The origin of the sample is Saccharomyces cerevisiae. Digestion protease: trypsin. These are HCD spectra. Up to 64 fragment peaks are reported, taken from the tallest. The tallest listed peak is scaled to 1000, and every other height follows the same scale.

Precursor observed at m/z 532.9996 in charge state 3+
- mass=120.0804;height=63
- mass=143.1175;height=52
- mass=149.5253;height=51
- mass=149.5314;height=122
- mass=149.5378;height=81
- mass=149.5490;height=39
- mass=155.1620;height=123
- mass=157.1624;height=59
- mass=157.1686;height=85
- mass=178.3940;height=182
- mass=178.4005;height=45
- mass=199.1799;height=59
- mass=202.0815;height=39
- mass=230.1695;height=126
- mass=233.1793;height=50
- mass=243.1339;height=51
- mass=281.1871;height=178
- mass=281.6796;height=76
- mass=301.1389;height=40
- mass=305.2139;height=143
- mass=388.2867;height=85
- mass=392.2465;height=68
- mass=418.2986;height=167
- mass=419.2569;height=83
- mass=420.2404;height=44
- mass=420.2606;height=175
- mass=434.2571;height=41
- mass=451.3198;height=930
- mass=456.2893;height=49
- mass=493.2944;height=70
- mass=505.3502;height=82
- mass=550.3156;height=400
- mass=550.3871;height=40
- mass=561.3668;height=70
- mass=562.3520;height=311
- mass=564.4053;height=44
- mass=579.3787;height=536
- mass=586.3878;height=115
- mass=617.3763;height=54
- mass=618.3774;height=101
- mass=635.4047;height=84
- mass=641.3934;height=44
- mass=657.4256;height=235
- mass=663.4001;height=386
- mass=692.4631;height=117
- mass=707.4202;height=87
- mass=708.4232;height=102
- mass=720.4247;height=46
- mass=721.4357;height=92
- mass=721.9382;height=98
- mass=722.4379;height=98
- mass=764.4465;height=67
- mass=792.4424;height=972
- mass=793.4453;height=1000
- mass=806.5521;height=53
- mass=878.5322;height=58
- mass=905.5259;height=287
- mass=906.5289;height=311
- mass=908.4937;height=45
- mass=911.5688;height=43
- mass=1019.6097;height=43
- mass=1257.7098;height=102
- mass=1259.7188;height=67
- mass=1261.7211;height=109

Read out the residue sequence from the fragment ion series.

The precursor, m/z 532.9996 with charge state 3+, has neutral mass 1595.977 Da.

y ladder as read from the C-terminus, with water plus a proton (19.018) as the base:
y1 451.3198: +432.3020 = K(+304.21)
y2 579.3787: +128.0589 = Q
y3 692.4631: +113.0844 = L/I
Difference between MH+ and the last y ion: 904.52 = residues left unassigned

b series from the N-terminal end, starting value H+ (1.007):
b1 392.2465: +391.2392 = S with the terminal +304.21
b2 493.2944: +101.0479 = T
b3 550.3156: +57.0212 = G
b4 663.4001: +113.0845 = L/I
b5 792.4424: +129.0423 = E
b6 905.5259: +113.0835 = L/I
Last b -> MH+ - H2O (whole peptide): 673.45 = residues left unassigned

Result: [TMTpro]-STGLELLQK[TMTpro], 1595.974 Da (calculated). Note that the steps do not separate L from I.

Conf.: 0.99
Fragment matches: 451.3198 -> y1 | 579.3787 -> y2 | 692.4631 -> y3 | 392.2465 -> b1 | 493.2944 -> b2 | 550.3156 -> b3 | 663.4001 -> b4 | 792.4424 -> b5 | 905.5259 -> b6 | 561.3668 -> y2-H2O | 562.3520 -> y2-NH3 | 281.6796 -> y2-NH3²⁺ | 635.4047 -> a4 | 764.4465 -> a5 | 243.1339 -> LE internal | 305.2139 -> tag ion | 793.4453 -> b5 M+1 | 906.5289 -> b6 M+1